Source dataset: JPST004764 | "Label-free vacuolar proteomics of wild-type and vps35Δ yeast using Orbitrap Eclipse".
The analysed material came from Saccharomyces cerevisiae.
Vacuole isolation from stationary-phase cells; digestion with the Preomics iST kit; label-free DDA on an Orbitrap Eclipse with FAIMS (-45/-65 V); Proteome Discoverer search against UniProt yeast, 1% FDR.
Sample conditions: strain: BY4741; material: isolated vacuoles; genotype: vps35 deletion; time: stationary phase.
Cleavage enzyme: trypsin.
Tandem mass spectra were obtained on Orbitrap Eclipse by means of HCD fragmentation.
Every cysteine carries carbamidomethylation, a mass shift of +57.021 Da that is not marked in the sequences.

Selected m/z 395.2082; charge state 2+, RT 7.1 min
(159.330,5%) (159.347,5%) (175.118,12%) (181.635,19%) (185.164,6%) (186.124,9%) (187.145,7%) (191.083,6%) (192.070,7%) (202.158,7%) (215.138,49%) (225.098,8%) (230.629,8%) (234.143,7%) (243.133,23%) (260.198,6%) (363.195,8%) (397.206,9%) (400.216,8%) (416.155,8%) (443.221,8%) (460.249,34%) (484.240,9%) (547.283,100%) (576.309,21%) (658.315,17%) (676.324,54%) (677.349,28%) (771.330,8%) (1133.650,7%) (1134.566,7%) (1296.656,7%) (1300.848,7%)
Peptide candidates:
  IESPSTR (0.99)
Modifications: none
Precursor error: -1.2 ppm
Share of listed intensity explained: 60%
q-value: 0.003
Neutral mass: 788.402 Da
Fragment matches: y5+ = 547.283, y6+ = 676.324, a2+ = 215.138, y4+ = 460.249, b2+ = 243.133, y6-H2O+ = 658.315, y1+ = 175.118, y3+ = 363.195, y4++ = 230.629, y4-NH3+ = 443.221